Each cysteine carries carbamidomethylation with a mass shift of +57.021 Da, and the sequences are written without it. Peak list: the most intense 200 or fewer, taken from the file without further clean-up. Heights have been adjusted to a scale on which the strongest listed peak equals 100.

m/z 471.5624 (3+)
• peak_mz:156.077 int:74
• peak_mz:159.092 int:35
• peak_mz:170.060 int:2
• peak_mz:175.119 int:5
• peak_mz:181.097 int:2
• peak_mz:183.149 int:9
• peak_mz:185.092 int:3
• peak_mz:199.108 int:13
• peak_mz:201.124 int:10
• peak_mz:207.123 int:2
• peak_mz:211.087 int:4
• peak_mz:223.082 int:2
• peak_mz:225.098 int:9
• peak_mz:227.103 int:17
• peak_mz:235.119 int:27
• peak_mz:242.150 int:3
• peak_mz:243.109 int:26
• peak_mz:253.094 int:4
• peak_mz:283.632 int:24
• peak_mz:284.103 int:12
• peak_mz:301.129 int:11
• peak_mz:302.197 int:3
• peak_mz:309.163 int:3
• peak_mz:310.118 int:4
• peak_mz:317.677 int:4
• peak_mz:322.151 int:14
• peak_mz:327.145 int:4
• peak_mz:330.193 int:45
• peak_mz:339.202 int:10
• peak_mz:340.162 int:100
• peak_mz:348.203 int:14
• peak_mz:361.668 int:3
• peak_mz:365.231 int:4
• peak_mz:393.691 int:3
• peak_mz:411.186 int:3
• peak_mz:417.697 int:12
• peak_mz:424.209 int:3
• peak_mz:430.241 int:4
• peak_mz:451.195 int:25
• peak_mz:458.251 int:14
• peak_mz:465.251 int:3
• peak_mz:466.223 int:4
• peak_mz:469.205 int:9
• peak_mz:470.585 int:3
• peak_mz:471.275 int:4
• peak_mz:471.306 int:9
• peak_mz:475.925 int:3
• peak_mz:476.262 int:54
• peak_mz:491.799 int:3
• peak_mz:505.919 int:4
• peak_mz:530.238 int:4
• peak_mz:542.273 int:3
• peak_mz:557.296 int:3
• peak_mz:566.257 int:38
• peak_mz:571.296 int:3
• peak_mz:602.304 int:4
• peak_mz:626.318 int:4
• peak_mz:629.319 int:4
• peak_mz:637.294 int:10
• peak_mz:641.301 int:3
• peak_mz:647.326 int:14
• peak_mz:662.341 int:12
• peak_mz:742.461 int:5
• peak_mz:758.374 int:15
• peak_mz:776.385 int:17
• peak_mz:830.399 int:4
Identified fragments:
* 156.077 = y1+
* 159.092 = imm W
* 185.092 = internal PS
* 199.108 = internal PE-CO
* 207.123 = a2+
* 225.098 = y2-H2O+
* 227.103 = internal PE
* 235.119 = b2+
* 242.150 = internal IQ
* 243.109 = y2+
* 283.632 = y5++
* 301.129 = internal WN
* 322.151 = y3-H2O+
* 330.193 = b3-H2O+
* 339.202 = internal PIQ
* 340.162 = y3+
* 348.203 = b3+
* 411.186 = internal PEPS
* 451.195 = y4-H2O+
* 458.251 = b4-H2O+
* 469.205 = y4+
* 476.262 = b4+
* 542.273 = internal IQWN
* 566.257 = y5+
* 637.294 = y6+
* 662.341 = b5+
* 758.374 = b6-H2O+
* 776.385 = b6+
* 830.399 = b7-NH3+
Shortlist:
  HPIQWNAPEPSH | 99%
PTMs: none | Chemical formula: C64H89N19O18 | Calculated mass: 1411.6633 Da | Precursor error: +1.5 ppm | Intensity explained: 78% | Backbone bonds with an ion: 10 of 11 | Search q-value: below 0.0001 | Precursor neutral mass: 1411.665 Da | Residues the ladder does not order: H1-P2

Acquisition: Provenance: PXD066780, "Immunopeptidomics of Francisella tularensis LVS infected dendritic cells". Enzyme field: none; sample not digested. Measurements were performed with Q Exactive as the instrument.